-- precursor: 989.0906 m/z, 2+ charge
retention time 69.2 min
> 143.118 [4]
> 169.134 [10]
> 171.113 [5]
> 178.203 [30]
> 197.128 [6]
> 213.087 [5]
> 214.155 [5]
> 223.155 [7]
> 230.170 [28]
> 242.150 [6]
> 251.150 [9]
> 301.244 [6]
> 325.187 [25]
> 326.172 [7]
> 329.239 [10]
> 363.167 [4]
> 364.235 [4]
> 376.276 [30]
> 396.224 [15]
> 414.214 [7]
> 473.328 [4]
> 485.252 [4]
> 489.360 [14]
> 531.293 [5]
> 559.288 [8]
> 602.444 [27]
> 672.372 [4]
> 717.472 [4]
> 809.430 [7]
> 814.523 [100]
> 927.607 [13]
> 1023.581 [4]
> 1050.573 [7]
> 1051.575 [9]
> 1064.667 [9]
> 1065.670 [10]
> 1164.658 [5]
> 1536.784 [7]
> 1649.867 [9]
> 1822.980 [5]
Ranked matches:
- GLAPVQAYLHIPDIIK[+229.1629]	99%
Molecular formula: C91[13C]4H154N21[15N]O23
Monoisotopic mass: 1976.1662 Da
Precursor mass error: +0.2 ppm
Bond coverage: 9 of 15
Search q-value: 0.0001
Observed mass: 1976.167 Da
Order taken from the database: G1-L2, P4-L9
Ion assignments:
ion	m/z
a2	143.118
int PV-CO	169.134
b2	171.113
int PV	197.128
int PD	213.087
a3	214.155
int LH-CO	223.155
tag ion	230.170
b3	242.150
int LH	251.150
int PVQ	325.187
int IPD	326.172
int QAY	363.167
int LHI	364.235
y1	376.276
int APVQ	396.224
int YLH	414.214
int AYLH	485.252
y2	489.360
int PVQAY	559.288
y3	602.444
int PVQAYL	672.372
y4	717.472
y5	814.523
y6	927.607
b10	1050.573
y7	1064.667
y7 isotope	1065.670

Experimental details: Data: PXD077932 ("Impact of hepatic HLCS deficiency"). Derived from Mus musculus. Conditions of this sample: run type: fraction series; material: liver; genotype: Hlcs floxed; time: 24 h fasted; tmt mix: eGFP-injected control and iCre-injected Hlcs liver knockout; fraction: 8. Protease used: trypsin. MS/MS on Orbitrap Fusion Lumos, fragmentation by HCD.